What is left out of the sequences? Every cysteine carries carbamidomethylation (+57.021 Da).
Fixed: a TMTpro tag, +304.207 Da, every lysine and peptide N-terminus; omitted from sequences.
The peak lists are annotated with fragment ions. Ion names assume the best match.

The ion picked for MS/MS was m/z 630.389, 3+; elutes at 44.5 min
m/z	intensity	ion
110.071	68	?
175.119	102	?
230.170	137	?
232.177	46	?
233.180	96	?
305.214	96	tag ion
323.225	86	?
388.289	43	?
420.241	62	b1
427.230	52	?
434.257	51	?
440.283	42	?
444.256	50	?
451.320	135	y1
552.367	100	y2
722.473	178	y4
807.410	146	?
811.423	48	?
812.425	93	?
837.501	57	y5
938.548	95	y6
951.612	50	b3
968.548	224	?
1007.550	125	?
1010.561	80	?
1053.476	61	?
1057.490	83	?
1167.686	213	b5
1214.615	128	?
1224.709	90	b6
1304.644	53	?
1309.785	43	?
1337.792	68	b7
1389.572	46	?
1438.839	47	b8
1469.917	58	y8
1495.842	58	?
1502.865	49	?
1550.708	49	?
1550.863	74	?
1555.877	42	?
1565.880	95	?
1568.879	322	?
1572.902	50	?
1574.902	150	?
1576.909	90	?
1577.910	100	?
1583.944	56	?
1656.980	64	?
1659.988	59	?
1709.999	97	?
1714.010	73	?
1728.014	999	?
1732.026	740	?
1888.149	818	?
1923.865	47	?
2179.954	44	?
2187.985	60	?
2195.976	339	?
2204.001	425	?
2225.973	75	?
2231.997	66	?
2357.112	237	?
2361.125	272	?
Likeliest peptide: DKVTDGITK (0.90)
Modified residues: only the fixed ones | Molecular formula: C65[13C]21H148N14[15N]6O25 | Intensity explained: 14% | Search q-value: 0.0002 | Source protein: Microtubule-associated protein 2 (Map2, P15146) | Protein positions: 1532-1540 | Precursor neutral mass: 1888.145 Da | Residues the ladder does not order: K2-V3

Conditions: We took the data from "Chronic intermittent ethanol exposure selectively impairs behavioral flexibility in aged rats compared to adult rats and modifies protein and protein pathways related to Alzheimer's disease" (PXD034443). organism=Rattus norvegicus. Sample details: material: hippocampus; time: aged (70 weeks old at start); tmt mix: ethanol gavage and water gavage rats; fraction: 8. The protease used was trypsin. Which instrument? Q Exactive HF.